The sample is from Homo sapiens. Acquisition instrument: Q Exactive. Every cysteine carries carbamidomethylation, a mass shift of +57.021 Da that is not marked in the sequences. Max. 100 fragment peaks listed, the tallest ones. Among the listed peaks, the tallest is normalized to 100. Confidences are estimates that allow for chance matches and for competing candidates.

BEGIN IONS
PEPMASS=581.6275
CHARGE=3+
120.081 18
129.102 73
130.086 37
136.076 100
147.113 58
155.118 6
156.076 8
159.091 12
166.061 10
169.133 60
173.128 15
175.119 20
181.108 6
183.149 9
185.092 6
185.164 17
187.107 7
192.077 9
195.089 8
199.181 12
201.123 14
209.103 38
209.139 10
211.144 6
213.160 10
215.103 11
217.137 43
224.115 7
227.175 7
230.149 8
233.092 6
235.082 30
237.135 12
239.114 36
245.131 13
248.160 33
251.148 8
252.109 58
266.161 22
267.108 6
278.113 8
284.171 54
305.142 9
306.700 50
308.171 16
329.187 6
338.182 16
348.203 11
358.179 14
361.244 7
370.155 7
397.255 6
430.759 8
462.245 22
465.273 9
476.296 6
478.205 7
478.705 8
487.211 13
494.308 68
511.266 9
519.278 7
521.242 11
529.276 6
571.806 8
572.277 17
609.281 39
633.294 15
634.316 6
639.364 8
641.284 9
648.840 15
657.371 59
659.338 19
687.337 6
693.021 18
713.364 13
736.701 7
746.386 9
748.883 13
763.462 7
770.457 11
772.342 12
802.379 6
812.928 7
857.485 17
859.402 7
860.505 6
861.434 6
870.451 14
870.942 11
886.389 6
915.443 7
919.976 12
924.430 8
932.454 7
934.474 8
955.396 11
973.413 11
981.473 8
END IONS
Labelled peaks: 147.11 (y1); 284.17 (y2); 397.26 (y3); 494.31 (y4); 657.37 (y5); 329.19 (y5(2+)); 770.46 (y6); 857.49 (y7); 746.39 (y12(2+)); 252.11 (b2); 462.25 (b4); 609.28 (b5); 305.14 (b5(2+)); 772.34 (b6); 886.39 (b7); 973.41 (b8); 487.21 (b8(2+)); 129.10 (y1-H2O); 130.09 (y1-NH3); 266.16 (y2-H2O); 476.30 (y4-H2O); 235.08 (b2-NH3); 478.21 (b8-H2O(2+)); 224.12 (a2); 348.20 (int HPL); 358.18 (int PLM(ox)); 511.27 (int YPIH); 521.24 (int PLM(ox)Y); 136.08 (imm Y); 478.71 (b8-H2O(2+)+i)
First choice: NHPLM(ox)YNSIYPIHK, probability 99%
Modifications: oxidation on M5
Chemical formula: C80H119N21O21S
Protein match: Semaphorin-3C (SEMA3C, Q99985)
Location: 403-416
Measured neutral mass: 1741.861 Da